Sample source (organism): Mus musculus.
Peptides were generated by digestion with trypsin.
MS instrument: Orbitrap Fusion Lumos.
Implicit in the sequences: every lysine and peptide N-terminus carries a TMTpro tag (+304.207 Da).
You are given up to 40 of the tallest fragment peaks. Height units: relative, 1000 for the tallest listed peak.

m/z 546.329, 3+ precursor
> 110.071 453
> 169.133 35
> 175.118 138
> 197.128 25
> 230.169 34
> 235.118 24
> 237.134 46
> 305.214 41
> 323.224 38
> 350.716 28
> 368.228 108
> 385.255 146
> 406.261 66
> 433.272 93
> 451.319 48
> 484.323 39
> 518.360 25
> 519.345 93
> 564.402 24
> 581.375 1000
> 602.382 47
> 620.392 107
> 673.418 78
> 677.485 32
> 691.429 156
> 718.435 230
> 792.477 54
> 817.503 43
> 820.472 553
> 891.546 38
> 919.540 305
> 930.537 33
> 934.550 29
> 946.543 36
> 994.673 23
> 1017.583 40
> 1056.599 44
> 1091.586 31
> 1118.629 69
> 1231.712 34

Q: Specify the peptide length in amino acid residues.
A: It contains 12 residues.

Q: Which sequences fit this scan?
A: TITAEVHPVPLR, probability 0.99

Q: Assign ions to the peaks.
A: y5 (581.375); b5 (820.472); imm. H (110.071); b6 (919.540); y6 (718.435); b4 (691.429); y3 (385.255); y1 (175.118); y3-NH3 (368.228); b3 (620.392); b2 (519.345); b4-H2O (673.418); y10 (1118.629); b1 (406.261); a5 (792.477); b3-H2O (602.382); internal VH (237.134); b7 (1056.599); y7 (817.503); intact tag (305.214); y9 (1017.583); y4 (484.323); a6 (891.546); y8 (946.543); internal PV-CO (169.133); y11 (1231.712); internal PV (197.128); internal HP (235.118)

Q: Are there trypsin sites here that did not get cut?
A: The peptide contains none.

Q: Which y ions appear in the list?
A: y1, y3, y4, y5, y6, y7, y8, y9, y10 and y11.

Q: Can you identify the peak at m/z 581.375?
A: For m/z 581.375, the assignment is y5: the last 5 residues (PVPLR), charge 1+.